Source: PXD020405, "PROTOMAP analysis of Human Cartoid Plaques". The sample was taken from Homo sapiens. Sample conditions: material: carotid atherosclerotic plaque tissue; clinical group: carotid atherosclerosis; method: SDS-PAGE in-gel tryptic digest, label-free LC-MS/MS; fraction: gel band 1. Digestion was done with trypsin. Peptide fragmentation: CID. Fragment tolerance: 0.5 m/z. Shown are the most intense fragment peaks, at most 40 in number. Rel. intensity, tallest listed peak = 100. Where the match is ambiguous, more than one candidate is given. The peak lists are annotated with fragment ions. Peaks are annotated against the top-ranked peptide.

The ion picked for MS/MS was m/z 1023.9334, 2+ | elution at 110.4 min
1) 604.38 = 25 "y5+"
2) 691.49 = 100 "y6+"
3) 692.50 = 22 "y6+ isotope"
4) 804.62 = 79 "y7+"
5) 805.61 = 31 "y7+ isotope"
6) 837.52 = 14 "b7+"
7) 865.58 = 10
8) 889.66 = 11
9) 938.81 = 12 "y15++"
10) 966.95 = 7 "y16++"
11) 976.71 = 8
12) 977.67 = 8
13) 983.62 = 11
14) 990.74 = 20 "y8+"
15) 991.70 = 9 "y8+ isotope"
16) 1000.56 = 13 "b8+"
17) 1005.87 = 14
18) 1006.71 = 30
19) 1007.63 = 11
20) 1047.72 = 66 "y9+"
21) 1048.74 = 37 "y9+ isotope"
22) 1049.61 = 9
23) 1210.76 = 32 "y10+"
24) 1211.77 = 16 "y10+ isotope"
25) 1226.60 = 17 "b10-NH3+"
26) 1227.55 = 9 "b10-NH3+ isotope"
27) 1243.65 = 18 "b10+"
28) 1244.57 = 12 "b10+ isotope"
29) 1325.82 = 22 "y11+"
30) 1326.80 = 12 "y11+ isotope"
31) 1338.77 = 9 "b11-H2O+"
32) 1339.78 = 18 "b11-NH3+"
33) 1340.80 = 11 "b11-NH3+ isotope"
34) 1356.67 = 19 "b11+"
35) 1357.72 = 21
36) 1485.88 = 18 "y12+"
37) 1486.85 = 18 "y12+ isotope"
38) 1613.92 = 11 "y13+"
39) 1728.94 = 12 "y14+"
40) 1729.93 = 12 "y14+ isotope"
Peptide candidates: {"NGFDQC(cam)DYGWLSD(cam)ASVR": "favoured, 70%"}
Neutral mass: 2045.852 Da